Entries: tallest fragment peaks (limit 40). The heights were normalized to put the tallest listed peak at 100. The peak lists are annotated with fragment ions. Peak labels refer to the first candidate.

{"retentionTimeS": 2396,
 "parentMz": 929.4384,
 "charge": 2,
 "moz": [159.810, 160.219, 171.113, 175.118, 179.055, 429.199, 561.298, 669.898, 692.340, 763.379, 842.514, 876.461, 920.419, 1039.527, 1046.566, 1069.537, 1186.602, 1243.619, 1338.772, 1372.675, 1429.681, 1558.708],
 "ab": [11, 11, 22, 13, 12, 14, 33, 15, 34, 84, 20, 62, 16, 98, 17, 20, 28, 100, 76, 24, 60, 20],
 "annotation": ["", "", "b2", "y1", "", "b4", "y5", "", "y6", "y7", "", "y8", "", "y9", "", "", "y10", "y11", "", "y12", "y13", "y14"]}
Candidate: IGEEGQ[Deamidated]GFYIAMGTLDR (high)
Modified residues: deamidation on Q6
Backbone bonds with an ion: 12 of 16
Source protein: Acyl-CoA dehydrogenase (acdA3, A0A0D8FWK1)
Residues: 244-260
Residues the ladder does not order: I1-G2, G13-D16

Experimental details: Derived from Ferrimicrobium acidiphilum DSM 19497. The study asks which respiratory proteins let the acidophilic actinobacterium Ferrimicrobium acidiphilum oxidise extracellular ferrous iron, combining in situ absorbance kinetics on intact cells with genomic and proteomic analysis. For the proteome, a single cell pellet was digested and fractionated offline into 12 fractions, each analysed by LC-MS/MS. Proteins were subjected to digestion with trypsin. Data were collected with HCD fragmentation on Orbitrap Fusion.